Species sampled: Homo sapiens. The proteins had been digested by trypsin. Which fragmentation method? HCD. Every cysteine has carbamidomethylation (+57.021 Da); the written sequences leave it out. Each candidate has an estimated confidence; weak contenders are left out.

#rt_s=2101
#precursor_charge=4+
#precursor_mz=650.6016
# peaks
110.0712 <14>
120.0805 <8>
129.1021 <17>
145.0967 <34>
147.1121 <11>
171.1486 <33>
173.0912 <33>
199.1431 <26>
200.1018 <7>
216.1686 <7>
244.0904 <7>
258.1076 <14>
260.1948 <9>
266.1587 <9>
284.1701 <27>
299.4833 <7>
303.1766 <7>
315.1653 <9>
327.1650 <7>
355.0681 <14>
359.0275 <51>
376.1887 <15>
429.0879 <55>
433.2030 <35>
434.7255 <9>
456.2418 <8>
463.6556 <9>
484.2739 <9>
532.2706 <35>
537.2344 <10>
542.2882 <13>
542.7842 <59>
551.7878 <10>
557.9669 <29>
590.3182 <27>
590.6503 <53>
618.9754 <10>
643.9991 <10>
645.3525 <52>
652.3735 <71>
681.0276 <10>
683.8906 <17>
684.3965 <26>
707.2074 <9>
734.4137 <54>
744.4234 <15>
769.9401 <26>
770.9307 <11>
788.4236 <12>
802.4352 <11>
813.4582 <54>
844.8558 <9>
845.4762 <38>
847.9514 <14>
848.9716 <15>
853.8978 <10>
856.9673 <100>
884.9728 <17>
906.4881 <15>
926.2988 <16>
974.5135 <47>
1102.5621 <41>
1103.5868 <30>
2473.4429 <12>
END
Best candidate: TAAAQVGTSVSSATNTSTRPIITVHK isolated at M+1
Confidence: probable
Close rivals: none found
Theoretical neutral mass: 2597.3773 Da
Bond coverage: 11 of 25
Protein's organism: Homo sapiens
Measured neutral mass: 2598.377 Da (M+1 peak)
Residues whose order the peaks leave open: T1-A2, Q5-V6, G7-S9, N15-V24
Fragment assignments: y16(2+) at 856.97; y13(2+) at 734.41; y15(2+) at 813.46; a2 at 145.10; b2 at 173.09; y2 at 284.17; y12(2+) isotope at 684.40; y14(2+) at 769.94; y12(2+) at 683.89; y1-H2O at 129.10; y17(2+) at 906.49; immonium H at 110.07; y16-H2O(2+) at 847.95; b6 at 542.29; y1 at 147.11; b4 at 315.17; y2-H2O at 266.16